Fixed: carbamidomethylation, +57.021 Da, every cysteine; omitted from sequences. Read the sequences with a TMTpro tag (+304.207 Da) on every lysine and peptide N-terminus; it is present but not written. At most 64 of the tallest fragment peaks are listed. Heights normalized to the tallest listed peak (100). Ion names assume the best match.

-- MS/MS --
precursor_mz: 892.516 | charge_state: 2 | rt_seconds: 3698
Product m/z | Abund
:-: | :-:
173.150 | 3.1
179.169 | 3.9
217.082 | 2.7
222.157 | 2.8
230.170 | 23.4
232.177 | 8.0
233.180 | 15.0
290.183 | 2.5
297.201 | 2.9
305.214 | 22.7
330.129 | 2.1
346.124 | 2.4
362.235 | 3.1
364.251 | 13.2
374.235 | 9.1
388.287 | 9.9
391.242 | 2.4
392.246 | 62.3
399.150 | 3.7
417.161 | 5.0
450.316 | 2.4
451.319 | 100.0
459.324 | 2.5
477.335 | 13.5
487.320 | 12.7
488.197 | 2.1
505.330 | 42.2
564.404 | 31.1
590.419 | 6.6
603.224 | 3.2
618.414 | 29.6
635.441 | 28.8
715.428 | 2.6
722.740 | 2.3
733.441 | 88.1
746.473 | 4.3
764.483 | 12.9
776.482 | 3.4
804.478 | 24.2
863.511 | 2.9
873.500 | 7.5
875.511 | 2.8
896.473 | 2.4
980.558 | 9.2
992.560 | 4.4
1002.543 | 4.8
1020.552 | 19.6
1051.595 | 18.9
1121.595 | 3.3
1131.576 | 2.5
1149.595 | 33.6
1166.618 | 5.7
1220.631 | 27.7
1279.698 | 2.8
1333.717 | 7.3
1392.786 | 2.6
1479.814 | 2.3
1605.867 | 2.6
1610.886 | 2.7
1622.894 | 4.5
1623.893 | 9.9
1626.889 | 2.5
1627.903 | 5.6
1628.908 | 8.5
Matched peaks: 451.319 = y1 | 564.404 = y2 | 635.441 = y3 | 764.483 = y4 | 980.558 = y6 | 1051.595 = y7 | 1166.618 = y8 | 1279.698 = y9 | 1392.786 = y10 | 392.246 = b1 | 505.330 = b2 | 618.414 = b3 | 733.441 = b4 | 804.478 = b5 | 1020.552 = b7 | 1149.595 = b8 | 1220.631 = b9 | 1333.717 = b10 | 746.473 = y4-H2O | 875.511 = y5-H2O | 487.320 = b2-H2O | 715.428 = b4-H2O | 873.500 = b6-H2O | 1002.543 = b7-H2O | 1131.576 = b8-H2O | 364.251 = a1 | 477.335 = a2 | 590.419 = a3 | 776.482 = a5 | 992.560 = a7 | 1121.595 = a8 | 217.082 = SE internal | 330.129 = EEA internal | 346.124 = SEE internal | 417.161 = ASEE internal | 305.214 = whole tag
Proposed sequence: SLLDASEEAIK - 99%
Matched intensity: 82% | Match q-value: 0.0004 | Residues whose order the peaks leave open: S6-E7

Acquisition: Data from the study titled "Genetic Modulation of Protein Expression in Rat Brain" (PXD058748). Material from Rattus norvegicus was analysed. Conditions of this sample: material: whole brain. The enzyme used for digestion was trypsin. For these measurements the instrument was Orbitrap Fusion and fragmentation was done by HCD.